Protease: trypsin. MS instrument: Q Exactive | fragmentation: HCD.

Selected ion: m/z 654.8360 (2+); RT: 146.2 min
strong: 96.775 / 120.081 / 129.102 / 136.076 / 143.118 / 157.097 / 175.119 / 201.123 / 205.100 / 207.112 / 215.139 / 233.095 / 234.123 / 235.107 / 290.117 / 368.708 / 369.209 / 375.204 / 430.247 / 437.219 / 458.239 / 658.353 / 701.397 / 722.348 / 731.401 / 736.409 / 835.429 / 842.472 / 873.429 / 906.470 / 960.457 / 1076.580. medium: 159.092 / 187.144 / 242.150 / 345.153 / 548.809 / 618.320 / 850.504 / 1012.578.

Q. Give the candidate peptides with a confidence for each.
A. TMGIALGM[+15.9949]IETR
Chance of being right: 99%

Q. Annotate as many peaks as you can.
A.
y1: 175.119
y6: 722.348
y7: 835.429
y8: 906.470
y10: 1076.580
b2: 233.095
b3: 290.117
y6-CH4SO: 658.353
y8-CH4SO: 842.472
y10-CH4SO: 1012.578
a2: 205.100
int GIA: 242.150

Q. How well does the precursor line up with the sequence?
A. The calculated value is m/z 654.8361, and the resulting error is -0.2 ppm.